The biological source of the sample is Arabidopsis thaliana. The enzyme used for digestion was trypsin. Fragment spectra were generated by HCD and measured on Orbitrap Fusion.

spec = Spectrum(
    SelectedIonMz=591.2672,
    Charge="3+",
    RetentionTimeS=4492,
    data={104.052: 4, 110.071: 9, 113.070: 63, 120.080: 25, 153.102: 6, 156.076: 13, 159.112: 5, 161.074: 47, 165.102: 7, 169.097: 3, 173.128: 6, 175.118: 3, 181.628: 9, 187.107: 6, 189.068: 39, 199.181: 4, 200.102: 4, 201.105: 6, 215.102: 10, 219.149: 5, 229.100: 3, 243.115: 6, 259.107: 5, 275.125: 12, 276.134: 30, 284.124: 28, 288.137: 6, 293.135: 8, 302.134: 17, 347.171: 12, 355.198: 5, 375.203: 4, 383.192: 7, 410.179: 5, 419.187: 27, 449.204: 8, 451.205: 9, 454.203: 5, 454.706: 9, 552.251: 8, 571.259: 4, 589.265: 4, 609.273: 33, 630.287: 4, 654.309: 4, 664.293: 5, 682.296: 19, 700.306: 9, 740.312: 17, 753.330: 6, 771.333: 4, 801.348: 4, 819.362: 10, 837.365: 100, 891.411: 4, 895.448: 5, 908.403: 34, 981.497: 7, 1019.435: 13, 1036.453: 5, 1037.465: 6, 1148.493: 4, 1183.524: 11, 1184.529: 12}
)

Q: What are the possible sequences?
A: GMVDSVFQAPMGTGTHH
Confidence: 0.99
Could also be: none close

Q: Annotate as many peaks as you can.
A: y1 156.076, y2 293.135, y4 451.205, y5 552.251, y6 609.273, y7 740.312, y8 837.365, y8^2 419.187, y9 908.403, y9^2 454.706, y10 1036.453, y11 1183.524, b2 189.068, b3 288.137, b6 589.265, y2-H2O 275.125, y8-H2O 819.362, y8-H2O^2 410.179, y10-NH3 1019.435, b6-H2O 571.259, a2 161.074, int(SV-CO) 159.112, int(AP) 169.097, int(SV) 187.107, int(QA) 200.102, int(PM-CO) 201.105, int(VD) 215.102, int(PM) 229.100, int(FQ) 276.134, int(VDS-H2O) 284.124, int(VDS) 302.134, int(FQA) 347.171, int(VFQ) 375.203, int(DSVF) 449.204, imm(M) 104.052, imm(H) 110.071, imm(F) 120.080, y10 M+1 1037.465, y11 M+1 1184.529

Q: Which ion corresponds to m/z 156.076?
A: You are looking at y1 at m/z 156.076, which corresponds to the last residue (H), charge 1+.